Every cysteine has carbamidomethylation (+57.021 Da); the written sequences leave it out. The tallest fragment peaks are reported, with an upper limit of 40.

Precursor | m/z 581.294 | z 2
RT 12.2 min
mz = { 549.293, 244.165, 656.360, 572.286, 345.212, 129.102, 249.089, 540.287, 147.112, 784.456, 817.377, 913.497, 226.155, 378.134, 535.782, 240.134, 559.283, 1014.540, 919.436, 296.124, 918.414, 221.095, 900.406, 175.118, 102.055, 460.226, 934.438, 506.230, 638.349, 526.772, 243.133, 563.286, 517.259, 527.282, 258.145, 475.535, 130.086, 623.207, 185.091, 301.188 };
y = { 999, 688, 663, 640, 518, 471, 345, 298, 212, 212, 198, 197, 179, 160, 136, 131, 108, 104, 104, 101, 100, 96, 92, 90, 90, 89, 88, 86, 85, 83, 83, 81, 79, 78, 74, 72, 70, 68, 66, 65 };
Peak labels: 147.112: y1, 244.165: y2, 345.212: y3, 656.360: y6, 784.456: y7, 913.497: y8, 1014.540: y9, 249.089: b2, 378.134: b3, 506.230: b4, 817.377: b7, 918.414: b8, 129.102: y1-H2O, 130.086: y1-NH3, 226.155: y2-H2O, 638.349: y6-H2O, 185.091: b2-CH4SO, 900.406: b8-H2O, 221.095: a2, 549.293: prec-CH4SO 2+, 572.286: prec-H2O 2+, 240.134: internal EK-H2O, 258.145: internal EK, 102.055: imm(E)
Ranked matches:
  M(ox)TEKPVDTPK, 99%
Modified residues: oxidation on M1 | Calculated mass: 1160.5747 Da | Matched intensity: 80% | Precursor neutral mass: 1160.573 Da | Order not fixed by the main ion series: P5-D7

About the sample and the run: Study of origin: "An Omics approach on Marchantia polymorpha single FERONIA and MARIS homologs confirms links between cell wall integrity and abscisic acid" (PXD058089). Sample: Marchantia polymorpha. Sample details: run type: fraction series; material: thallus with rhizoids; pooled conditions: Tak-1, Tak-2, Mpfer-1, Mpmri-1; extract: strong cation exchange fractionation; fraction: SCX fraction 5. Proteins were digested with trypsin. Measured on Q Exactive Plus (HCD).